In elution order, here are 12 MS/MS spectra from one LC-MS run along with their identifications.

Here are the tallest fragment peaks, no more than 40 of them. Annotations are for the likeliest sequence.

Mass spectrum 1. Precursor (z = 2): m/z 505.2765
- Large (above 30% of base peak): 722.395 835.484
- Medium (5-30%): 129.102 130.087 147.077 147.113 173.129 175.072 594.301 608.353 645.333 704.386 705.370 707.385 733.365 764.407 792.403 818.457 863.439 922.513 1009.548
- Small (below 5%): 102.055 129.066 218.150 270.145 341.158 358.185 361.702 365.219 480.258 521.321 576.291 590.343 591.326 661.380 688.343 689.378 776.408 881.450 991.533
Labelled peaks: 147.113 (y1 +K) | 218.150 (y2 +A) | 365.219 (y3 +F) | 521.321 (y4 +R) | 608.353 (y5 +S) | 722.395 (y6 +N) | 361.702 (y6²⁺) | 835.484 (y7 +I) | 922.513 (y8 +S) | 175.072 (b2 +SS) | 645.333 (b6) | 792.403 (b7 +F) | 863.439 (b8 +A) | 129.102 (y1-H2O) | 130.087 (y1-NH3) | 590.343 (y5-H2O) | 591.326 (y5-NH3) | 704.386 (y6-H2O) | 705.370 (y6-NH3) | 818.457 (y7-NH3) | 270.145 (b3-H2O) | 147.077 (a2) | 764.407 (a7) | 1009.548 (prec) | 358.185 (int(NSR))
Shortlist:
- SSINSRFAK | very strong

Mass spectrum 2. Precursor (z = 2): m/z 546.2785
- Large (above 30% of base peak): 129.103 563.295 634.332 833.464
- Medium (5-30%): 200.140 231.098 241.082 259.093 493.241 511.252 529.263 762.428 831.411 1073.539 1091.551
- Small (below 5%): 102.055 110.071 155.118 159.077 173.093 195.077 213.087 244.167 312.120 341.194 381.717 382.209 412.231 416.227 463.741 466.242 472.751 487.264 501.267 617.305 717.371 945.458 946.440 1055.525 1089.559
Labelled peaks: 466.242 (y4) | 563.295 (y5 +P) | 634.332 (y6 +A) | 762.428 (y7 +K) | 381.717 (y7²⁺) | 833.464 (y8 +A) | 259.093 (b2 +EE) | 529.263 (b5 +AKA) | 463.741 (b9²⁺) | 617.305 (y6-NH3) | 472.751 (y9-H2O²⁺) | 241.082 (b2-H2O) | 312.120 (b3-H2O) | 511.252 (b5-H2O) | 102.055 (a1) | 231.098 (a2) | 501.267 (a5) | 1091.551 (prec) | 200.140 (int(AK)) | 341.194 (int(PSR)) | 412.231 (int(APSR))
Shortlist:
- EEAKAPSRGF | very strong

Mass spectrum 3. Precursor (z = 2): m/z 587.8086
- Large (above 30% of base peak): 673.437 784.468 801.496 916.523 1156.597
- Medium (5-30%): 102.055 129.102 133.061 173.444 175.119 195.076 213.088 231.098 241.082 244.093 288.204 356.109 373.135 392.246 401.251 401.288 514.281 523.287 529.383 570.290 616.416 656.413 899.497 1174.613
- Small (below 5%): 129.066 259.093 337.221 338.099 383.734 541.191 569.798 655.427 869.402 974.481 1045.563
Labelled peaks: 175.119 (y1 +R) | 288.204 (y2 +I) | 401.288 (y3 +L) | 529.383 (y4 +K) | 616.416 (y5 +S) | 673.437 (y6 +G) | 337.221 (y6²⁺) | 801.496 (y7 +Q) | 401.251 (y7²⁺) | 916.523 (y8 +D) | 1045.563 (y9 +E) | 523.287 (y9²⁺) | 259.093 (b2 +EE) | 655.427 (y6-H2O) | 656.413 (y6-NH3) | 784.468 (y7-NH3) | 392.246 (y7-H2O²⁺) | 899.497 (y8-NH3) | 514.281 (y9-H2O²⁺) | 241.082 (b2-H2O) | 356.109 (b3-H2O) | 541.191 (b5-H2O) | 869.402 (b8-H2O) | 102.055 (a1) | 231.098 (a2) | 1174.613 (prec) | 244.093 (int(DQ)) | 373.135 (int(EDQ))
Shortlist:
- EEDQGSKLIR | very strong

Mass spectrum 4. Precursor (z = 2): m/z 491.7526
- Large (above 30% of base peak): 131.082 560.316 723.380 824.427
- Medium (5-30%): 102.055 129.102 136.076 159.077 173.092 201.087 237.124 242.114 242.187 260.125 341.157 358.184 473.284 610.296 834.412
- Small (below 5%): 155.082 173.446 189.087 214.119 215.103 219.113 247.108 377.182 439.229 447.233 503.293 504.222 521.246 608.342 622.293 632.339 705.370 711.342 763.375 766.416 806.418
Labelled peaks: 473.284 (y4) | 560.316 (y5 +S) | 723.380 (y6 +Y) | 824.427 (y7 +T) | 159.077 (b2 +SA) | 260.125 (b3 +T) | 705.370 (y6-H2O) | 806.418 (y7-H2O) | 439.229 (y8-H2O²⁺) | 242.114 (b3-H2O) | 131.082 (a2) | 155.082 (int(AT-H2O)) | 173.092 (int(AT)) | 358.184 (int(SNR)) | 521.246 (int(YSNR)) | 136.076 (immonium Y)
Shortlist:
- SATYSNRAL | very strong

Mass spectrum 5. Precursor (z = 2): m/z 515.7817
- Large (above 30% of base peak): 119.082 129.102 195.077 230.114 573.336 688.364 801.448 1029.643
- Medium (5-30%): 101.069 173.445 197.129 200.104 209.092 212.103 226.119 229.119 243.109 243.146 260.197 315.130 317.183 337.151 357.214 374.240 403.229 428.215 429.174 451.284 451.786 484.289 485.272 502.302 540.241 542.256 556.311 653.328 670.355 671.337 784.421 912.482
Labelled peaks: 260.197 (y2 +KL) | 374.240 (y3 +N) | 502.302 (y4 +Q) | 573.336 (y5 +A) | 688.364 (y6 +D) | 801.448 (y7 +I) | 230.114 (b2 +TQ) | 357.214 (y3-NH3) | 484.289 (y4-H2O) | 485.272 (y4-NH3) | 556.311 (y5-NH3) | 670.355 (y6-H2O) | 671.337 (y6-NH3) | 784.421 (y7-NH3) | 912.482 (y8-NH3) | 212.103 (b2-H2O) | 200.104 (int(AQ)) | 229.119 (int(ID)) | 243.109 (int(QN)) | 243.146 (int(NK)) | 315.130 (int(DAQ)) | 428.215 (int(QIDA)) | 429.174 (int(DAQN))
Shortlist:
- TQIDAQNKL | very strong

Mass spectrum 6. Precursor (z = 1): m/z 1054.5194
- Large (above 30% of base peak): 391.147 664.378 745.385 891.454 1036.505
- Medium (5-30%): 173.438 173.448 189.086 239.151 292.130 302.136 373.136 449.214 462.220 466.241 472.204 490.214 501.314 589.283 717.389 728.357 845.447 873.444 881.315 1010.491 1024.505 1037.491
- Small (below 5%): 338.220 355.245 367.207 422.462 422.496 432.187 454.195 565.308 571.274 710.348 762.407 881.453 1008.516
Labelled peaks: 466.241 (y3 +RQY) | 565.308 (y4 +V) | 664.378 (y5 +V) | 189.086 (b2 +ST) | 391.147 (b4 +SD) | 490.214 (b5 +V) | 589.283 (b6 +V) | 745.385 (b7 +R) | 873.444 (b8 +Q) | 292.130 (y2-H2O) | 373.136 (b4-H2O) | 472.204 (b5-H2O) | 571.274 (b6-H2O) | 728.357 (b7-NH3) | 462.220 (a5) | 717.389 (a7) | 845.447 (a8) | 1036.505 (prec-H2O) | 1037.491 (prec-NH3) | 302.136 (int(SDV)) | 355.245 (int(VVR))
Shortlist:
- STSDVVRQY | very strong

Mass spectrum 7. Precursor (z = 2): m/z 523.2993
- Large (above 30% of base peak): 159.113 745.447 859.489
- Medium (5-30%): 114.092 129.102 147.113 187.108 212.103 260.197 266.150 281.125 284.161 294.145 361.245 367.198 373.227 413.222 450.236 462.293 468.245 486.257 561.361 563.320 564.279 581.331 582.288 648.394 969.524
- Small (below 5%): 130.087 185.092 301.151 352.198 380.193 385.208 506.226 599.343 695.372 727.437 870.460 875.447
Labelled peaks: 147.113 (y1 +K) | 260.197 (y2 +I) | 361.245 (y3 +T) | 462.293 (y4 +T) | 561.361 (y5 +V) | 648.394 (y6 +S) | 745.447 (y7 +P) | 373.227 (y7²⁺) | 859.489 (y8 +N) | 187.108 (b2 +SV) | 301.151 (b3 +N) | 129.102 (y1-H2O) | 130.087 (y1-NH3) | 727.437 (y7-H2O) | 380.193 (b4-H2O) | 159.113 (a2) | 185.092 (int(PS)) | 212.103 (int(NP)) | 266.150 (int(PSV-H2O)) | 284.161 (int(PSV)) | 385.208 (int(PSVT)) | 486.257 (int(PSVTT)) | 599.343 (int(PSVTTI))
Shortlist:
- SVNPSVTTIK | very strong

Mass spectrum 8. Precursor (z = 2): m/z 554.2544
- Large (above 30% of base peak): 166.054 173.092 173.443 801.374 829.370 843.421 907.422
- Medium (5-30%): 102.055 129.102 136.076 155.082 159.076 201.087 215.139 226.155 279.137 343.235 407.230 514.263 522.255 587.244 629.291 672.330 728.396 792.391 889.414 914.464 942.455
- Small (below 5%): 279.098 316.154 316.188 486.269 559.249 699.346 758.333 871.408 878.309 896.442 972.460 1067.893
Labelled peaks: 166.054 (y1 +M(ox)) | 279.137 (y2 +L) | 792.391 (y6) | 907.422 (y7 +D) | 201.087 (b2 +AE) | 587.244 (b5 +DDR) | 829.370 (b7 +IE) | 942.455 (b8 +L) | 215.139 (y2-CH4SO) | 728.396 (y6-CH4SO) | 843.421 (y7-CH4SO) | 889.414 (y7-H2O) | 972.460 (y8-CH4SO) | 173.092 (a2) | 559.249 (a5) | 801.374 (a7) | 914.464 (a8) | 522.255 (prec-CH4SO²⁺) | 514.263 (int(DRIE)) | 102.055 (immonium E)
Shortlist:
- AEDDRIELM(ox) | very strong

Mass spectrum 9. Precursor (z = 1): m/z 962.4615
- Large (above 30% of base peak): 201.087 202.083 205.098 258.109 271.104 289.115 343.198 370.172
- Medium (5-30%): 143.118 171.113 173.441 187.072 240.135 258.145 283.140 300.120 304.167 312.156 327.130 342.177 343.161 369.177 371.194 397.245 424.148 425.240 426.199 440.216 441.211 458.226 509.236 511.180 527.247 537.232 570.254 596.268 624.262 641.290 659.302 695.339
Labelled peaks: 205.098 (y1 +W) | 304.167 (y2 +V) | 201.087 (b2 +AE) | 258.109 (b3 +G) | 371.194 (b4 +I) | 458.226 (b5 +S) | 659.302 (b7 +NS) | 440.216 (b5-H2O) | 641.290 (b7-H2O) | 343.198 (a4) | 240.135 (int(GIS-H2O)) | 258.145 (int(GIS)) | 271.104 (int(SNS-H2O)) | 289.115 (int(SNS))
Shortlist:
- AEGISNSVW | very strong

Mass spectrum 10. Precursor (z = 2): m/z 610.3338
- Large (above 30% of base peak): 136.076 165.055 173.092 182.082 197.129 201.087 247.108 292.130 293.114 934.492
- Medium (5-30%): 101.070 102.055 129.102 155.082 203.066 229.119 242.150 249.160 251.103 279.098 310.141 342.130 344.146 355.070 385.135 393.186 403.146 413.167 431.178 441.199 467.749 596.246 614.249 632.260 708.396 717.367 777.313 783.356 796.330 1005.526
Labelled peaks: 708.396 (y6) | 934.492 (y8 +PE) | 467.749 (y8²⁺) | 1005.526 (y9 +A) | 197.129 (b2-H2O) | 102.055 (immonium E)
Shortlist:
- LTAPEDVFSKL | strong

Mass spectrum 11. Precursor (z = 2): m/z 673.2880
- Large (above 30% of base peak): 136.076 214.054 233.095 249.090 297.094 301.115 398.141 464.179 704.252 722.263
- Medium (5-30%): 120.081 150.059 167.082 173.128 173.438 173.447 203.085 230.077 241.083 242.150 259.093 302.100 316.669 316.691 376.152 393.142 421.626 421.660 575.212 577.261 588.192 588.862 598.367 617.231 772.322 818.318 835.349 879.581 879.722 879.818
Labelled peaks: 150.059 (y1 +M) | 297.094 (y2 +M(ox)) | 398.141 (y3 +T) | 259.093 (b2 +EE) | 722.263 (b6) | 835.349 (b7 +I) | 233.095 (y2-CH4SO) | 241.083 (b2-H2O) | 704.252 (b6-H2O) | 818.318 (b7-NH3) | 230.077 (int(DN)) | 249.090 (int(TM(ox))) | 301.115 (int(DNA)) | 393.142 (int(YDN)) | 464.179 (int(YDNA)) | 136.076 (immonium Y)
Shortlist:
- EEYDNAIITM(ox)M | strong

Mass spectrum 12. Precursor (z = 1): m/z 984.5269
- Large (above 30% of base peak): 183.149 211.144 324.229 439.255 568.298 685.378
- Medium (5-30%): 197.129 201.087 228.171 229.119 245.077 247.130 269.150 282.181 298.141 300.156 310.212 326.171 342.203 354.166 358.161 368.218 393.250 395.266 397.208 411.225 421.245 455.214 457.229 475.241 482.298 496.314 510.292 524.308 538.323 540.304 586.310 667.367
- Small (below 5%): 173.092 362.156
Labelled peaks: 247.130 (y2 +EV) | 362.156 (y3 +D) | 475.241 (y4 +L) | 685.378 (y6 +PL) | 201.087 (b2 +AE) | 300.156 (b3 +V) | 397.208 (b4 +P) | 510.292 (b5 +L) | 229.119 (y2-H2O) | 457.229 (y4-H2O) | 667.367 (y6-H2O) | 173.092 (a2) | 482.298 (a5) | 310.212 (int(VPL)) | 324.229 (int(PLL)) | 326.171 (int(EVP)) | 342.203 (int(LLD)) | 358.161 (int(LDE)) | 439.255 (int(EVPL)) | 568.298 (int(PLLDE))
Shortlist:
- AEVPLLDEV | very strong

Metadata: The sample originates from Homo sapiens. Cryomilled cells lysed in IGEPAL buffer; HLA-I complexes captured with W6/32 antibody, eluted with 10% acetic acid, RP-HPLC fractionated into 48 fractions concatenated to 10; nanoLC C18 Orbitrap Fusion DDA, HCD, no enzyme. Was there a digestion step? No, the peptides were measured without protease treatment. The data come from Orbitrap Fusion.